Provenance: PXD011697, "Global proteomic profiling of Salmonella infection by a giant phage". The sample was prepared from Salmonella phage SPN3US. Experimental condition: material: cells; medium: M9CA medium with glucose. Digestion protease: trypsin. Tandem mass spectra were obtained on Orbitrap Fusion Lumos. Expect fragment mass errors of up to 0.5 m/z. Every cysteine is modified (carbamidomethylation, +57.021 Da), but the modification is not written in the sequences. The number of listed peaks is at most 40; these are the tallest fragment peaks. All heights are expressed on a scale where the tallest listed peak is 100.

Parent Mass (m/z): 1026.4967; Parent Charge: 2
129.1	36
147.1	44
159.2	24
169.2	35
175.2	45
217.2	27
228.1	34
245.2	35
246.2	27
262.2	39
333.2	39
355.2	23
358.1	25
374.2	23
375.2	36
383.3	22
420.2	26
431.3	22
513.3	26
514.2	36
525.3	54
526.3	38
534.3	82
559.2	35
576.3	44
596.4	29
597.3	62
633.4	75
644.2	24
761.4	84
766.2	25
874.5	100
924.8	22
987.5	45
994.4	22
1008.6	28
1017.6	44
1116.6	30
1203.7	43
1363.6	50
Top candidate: INM[Oxidation]SNLCSEILQVNSASR
Reliability: 99%
PTMs: oxidation on M3
Calculated mass: 2050.9776 Da
Precursor mass error: +0.6 ppm
Intensity explained: 58%
Bond coverage: 15 of 17
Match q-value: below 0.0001
What each peak is:
ion	m/z
y8	874.5
y7	761.4
y5	534.3
y6	633.4
y12	1363.6
y9	987.5
y1	175.2
prec-H2O^2+	1017.6
b5	576.3
y11	1203.7
y3	333.2
y2	262.2
b3	375.2
b5-NH3 or y10^2+	559.2
y2-NH3	245.2
b2	228.1
y10	1116.6
y4	420.2
b3-NH3	358.1